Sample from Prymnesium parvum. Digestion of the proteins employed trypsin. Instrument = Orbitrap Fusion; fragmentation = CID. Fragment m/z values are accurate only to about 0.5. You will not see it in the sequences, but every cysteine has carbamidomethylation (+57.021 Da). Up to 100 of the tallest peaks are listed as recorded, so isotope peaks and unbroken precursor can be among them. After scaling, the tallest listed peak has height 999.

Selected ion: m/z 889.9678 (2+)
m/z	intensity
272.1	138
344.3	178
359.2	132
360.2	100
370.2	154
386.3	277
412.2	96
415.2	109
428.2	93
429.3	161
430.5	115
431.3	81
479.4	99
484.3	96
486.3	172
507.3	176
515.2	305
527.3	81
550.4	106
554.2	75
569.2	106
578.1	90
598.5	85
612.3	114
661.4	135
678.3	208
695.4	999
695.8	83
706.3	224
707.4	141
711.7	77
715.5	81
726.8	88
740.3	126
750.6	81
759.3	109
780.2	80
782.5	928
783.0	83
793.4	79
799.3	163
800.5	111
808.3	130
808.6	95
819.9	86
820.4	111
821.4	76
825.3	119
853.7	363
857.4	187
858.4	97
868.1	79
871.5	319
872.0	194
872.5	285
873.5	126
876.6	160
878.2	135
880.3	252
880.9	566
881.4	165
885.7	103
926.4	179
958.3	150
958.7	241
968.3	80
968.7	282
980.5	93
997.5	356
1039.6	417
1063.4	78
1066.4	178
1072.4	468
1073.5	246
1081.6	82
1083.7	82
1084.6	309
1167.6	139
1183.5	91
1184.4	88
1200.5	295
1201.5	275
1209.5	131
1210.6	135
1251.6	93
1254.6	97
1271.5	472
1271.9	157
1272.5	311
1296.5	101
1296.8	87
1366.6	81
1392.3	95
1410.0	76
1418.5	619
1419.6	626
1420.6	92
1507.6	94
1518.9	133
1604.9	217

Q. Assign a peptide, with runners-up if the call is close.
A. LQQLEQADASPNPLVR 99%

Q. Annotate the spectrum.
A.
y4 484.3
y5 598.5
y6 695.4
y7 782.5
y8 853.7
y9 968.7
y10 1039.6
y11 1167.6
y12 1296.8
b5 612.3
b9 997.5
b10 1084.6
b15 1604.9
b7-H2O 793.4
b9-NH3 980.5
precursor-H2O++ 880.9

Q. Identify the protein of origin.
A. Uncharacterized protein (AB1Y20_016371, A0AB34IF13), residues 310 to 325.

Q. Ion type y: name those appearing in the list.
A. y4, y5, y6, y7, y8, y9, y10, y11 and y12.